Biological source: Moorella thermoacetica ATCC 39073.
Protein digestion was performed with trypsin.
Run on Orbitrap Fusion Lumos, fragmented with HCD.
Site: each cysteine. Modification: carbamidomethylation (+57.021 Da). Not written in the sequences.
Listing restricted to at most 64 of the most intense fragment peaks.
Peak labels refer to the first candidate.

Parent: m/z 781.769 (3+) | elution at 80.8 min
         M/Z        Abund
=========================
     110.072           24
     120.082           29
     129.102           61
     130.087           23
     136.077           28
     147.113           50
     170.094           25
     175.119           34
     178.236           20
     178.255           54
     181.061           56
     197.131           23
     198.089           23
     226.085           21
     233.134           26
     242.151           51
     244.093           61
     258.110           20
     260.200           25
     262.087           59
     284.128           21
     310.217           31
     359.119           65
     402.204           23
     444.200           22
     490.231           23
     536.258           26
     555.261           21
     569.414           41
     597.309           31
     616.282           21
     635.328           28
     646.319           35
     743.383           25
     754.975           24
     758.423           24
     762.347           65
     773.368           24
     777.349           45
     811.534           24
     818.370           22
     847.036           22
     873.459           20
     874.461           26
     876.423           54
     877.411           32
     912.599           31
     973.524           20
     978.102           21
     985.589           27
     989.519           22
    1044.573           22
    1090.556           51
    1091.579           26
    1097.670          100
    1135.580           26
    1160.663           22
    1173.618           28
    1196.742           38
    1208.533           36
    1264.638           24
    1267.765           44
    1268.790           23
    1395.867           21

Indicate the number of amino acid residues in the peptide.
21 amino acid residues.

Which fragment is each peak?
- 147.113: y(1) +K
- 260.200: y(2) +L
- 569.414: y(5) +PVL
- 811.534: y(7) +NK
- 912.599: y(8) +T
- 1097.670: y(10) +GQ
- 1196.742: y(11) +V
- 1267.765: y(12) +A
- 1395.867: y(13) +Q
- 754.975: y(14)++ +L
- 847.036: y(16)++ +AL
- 262.087: b(2) +NM[Oxidation]
- 129.102: y(1)-H2O
- 130.087: y(1)-NH3
- 198.089: b(2)-CH4SO
- 818.370: b(7)-NH3
- 120.082: F immonium

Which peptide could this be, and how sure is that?
- NM[Oxidation]QNFALLQAVGQTNKPVLLK (very high, 99%)